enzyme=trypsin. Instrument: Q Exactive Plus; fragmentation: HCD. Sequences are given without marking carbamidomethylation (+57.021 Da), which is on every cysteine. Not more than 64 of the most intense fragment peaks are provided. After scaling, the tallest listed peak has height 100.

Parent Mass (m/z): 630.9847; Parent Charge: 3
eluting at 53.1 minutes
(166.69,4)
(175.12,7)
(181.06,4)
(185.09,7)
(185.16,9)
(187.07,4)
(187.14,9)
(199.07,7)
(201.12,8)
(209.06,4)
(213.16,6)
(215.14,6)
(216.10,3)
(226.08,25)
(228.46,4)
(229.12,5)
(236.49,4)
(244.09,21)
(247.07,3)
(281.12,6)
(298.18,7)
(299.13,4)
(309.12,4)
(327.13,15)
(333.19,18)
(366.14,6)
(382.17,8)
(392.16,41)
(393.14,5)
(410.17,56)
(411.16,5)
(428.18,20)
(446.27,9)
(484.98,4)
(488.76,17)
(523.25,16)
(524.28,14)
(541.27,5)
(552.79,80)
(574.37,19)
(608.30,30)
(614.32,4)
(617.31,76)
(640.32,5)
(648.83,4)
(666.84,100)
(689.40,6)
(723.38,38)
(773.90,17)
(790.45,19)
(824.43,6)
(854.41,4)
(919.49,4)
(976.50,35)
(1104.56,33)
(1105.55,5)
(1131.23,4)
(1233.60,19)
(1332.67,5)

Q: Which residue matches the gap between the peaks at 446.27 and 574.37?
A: The gap amounts to 128.10; the matching residue is lysine (K) at residue mass 128.09.

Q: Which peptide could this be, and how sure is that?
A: ENTTIVEGAGETDKISAR
Estimated confidence: confident, 99%

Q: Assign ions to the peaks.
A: y1 (175.12) | internal IV-CO (185.16) | internal EG (187.07) | internal TI-CO (187.14) | internal IS (201.12) | internal IV (213.16) | internal TI (215.14) | a2 (216.10) | b2-H2O (226.08) | internal VE (229.12) | b2 (244.09) | b3-H2O (327.13) | y3 (333.19) | b4-H2O (428.18) | y4 (446.27) | y9 2+ (488.76) | y10 2+ (524.28) | b5-H2O (541.27) | y11 2+ (552.79) | y5 (574.37) | y12-H2O 2+ (608.30) | y12 2+ (617.31) | b6-H2O (640.32) | y13 2+ (666.84) | y6 (689.40) | y14 2+ (723.38) | y15 2+ (773.90) | y7 (790.45) | y16 2+ (824.43) | y8 (919.49) | y9 (976.50) | y11 (1104.56) | y12 (1233.60) | y13 (1332.67)

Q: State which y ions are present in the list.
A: y1, y3, y4, y5, y6, y7, y8, y9, y10, y11, y12, y13, y14, y15 and y16.